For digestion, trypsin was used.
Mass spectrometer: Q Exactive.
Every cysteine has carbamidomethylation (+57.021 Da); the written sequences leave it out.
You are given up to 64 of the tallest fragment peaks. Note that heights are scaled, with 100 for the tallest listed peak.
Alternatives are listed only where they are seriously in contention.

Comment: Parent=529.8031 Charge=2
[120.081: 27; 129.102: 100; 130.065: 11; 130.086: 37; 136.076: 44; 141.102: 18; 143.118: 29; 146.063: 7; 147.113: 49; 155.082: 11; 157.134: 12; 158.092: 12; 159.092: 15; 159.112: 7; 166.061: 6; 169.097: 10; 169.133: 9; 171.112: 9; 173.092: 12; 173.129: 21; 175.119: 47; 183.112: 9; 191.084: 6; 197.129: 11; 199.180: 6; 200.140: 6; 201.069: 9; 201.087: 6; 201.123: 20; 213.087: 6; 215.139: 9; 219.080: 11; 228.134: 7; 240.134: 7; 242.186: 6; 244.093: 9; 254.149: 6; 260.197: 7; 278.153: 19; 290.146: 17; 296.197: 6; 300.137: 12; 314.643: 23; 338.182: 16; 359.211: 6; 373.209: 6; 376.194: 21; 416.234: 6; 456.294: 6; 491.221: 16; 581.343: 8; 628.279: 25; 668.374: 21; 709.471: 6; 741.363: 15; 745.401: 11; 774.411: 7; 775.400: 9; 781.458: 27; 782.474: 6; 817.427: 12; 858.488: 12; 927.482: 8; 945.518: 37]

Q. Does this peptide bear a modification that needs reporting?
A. The answer is no.

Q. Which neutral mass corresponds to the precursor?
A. Subtract 1.00728 from the m/z and multiply the result by 2: 1057.592 Da.

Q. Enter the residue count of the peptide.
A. 9 residues in total.

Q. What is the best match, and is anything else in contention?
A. ISLVRPDMK
Reliability: 0.99

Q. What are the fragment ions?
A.
y1: 147.113
y2: 278.153
y6: 745.401
y6^2+: 373.209
y7: 858.488
y8: 945.518
b2: 201.123
b7: 781.458
y1-H2O: 129.102
y1-NH3: 130.086
b2-H2O: 183.112
b3-H2O: 296.197
a2: 173.129
SLVR internal: 456.294

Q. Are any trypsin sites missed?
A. Missed sites: 0.

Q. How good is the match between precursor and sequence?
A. -3.5 ppm, based on a calculated m/z of 529.8050.

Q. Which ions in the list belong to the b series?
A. b2 and b7.

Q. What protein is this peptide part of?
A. Pyruvate, phosphate dikinase (TDE_0844, Q73PF5), residues 453 to 461.